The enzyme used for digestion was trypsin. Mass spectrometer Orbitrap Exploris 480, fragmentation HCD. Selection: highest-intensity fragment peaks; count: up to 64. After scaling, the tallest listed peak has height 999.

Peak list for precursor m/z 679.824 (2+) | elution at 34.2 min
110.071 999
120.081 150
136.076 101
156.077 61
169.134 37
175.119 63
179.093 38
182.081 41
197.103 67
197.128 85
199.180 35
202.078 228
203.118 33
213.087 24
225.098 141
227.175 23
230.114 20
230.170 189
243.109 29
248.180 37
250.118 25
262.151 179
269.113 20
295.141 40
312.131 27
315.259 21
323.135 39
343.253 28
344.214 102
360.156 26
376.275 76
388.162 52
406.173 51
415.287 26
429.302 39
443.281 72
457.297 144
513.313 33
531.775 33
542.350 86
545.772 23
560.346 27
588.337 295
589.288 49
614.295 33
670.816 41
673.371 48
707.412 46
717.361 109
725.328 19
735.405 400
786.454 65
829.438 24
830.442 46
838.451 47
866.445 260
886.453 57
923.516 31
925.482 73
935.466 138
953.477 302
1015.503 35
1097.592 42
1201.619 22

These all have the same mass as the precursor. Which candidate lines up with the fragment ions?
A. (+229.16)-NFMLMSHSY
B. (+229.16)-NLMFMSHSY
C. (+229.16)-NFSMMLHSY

Chosen: B ((+229.16)-NLMFMSHSY).

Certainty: 0.99
Ions assigned: 110.071: immonium H | 735.405: b4 | 953.477: b6 | 588.337: b3 | 866.445: b5 | 230.170: whole tag | 120.081: immonium F | 457.297: b2 | 225.098: int SH | 935.466: b6-18 | 344.214: b1 | 136.076: immonium Y | 925.482: a6 | 197.103: int SH-28 | 388.162: y3-18 | 406.173: y3 | 589.288: b8^2+ | 838.451: a5 | 707.412: a4 | 670.816: parent-18^2+ | 182.081: y1 | 429.302: a2 | 560.346: a3 | 312.131: int SHS | 545.772: b7^2+ | 269.113: y2